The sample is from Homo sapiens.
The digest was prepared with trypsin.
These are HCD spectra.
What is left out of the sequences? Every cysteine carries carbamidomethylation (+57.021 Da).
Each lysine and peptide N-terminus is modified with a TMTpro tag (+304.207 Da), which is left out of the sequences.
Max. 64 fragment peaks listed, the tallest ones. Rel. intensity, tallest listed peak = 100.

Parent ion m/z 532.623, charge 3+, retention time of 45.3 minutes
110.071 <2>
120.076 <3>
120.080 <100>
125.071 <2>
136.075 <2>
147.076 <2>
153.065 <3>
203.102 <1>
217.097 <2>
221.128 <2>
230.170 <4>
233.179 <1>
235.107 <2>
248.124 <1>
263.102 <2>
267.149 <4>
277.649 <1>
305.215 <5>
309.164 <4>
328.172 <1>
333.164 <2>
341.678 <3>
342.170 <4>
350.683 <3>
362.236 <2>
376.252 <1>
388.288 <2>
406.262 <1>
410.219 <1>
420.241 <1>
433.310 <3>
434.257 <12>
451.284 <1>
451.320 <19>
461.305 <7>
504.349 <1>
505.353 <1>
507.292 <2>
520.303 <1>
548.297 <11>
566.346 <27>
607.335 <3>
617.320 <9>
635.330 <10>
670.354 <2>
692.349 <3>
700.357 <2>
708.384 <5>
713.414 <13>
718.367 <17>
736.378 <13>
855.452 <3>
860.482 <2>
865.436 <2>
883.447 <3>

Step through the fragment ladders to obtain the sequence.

The neutral mass is 1594.847 Da for the 3+ precursor at m/z 532.623.

Reading the y ions from the C-terminus, with water plus a proton (19.018) as the start:
y1 451.320: +432.302 = K(+304.21)
y2 566.346: +115.026 = D
y3 713.414: +147.068 = F
y4 860.482: +147.068 = F
Subtracting the last y ion from MH+: 735.37 = a gap that this step does not resolve

Beginning at a proton (1.007), read the b ions from the N-terminus:
b1 434.257: +433.250 = E with the terminal +304.21
b2 548.297: +114.040 = N
b3 635.330: +87.033 = S
b4 736.378: +101.048 = T
b5 883.447: +147.069 = F
Between the last b ion and the whole peptide (MH+ - H2O): 694.40 = a gap that this step does not resolve

The peptide matched here is ENSTFFDK; its mass is calculated as 1594.849 Da.

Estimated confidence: 0.99
Peak identities:
120.080  imm F
235.107  int FD-CO
263.102  int FD
305.215  intact tag
406.262  a1
433.310  y1-H2O
434.257  b1
451.320  y1
520.303  a2
548.297  b2
566.346  y2
607.335  a3
617.320  b3-H2O
635.330  b3
708.384  a4
713.414  y3
718.367  b4-H2O
736.378  b4
855.452  a5
860.482  y4
865.436  b5-H2O
883.447  b5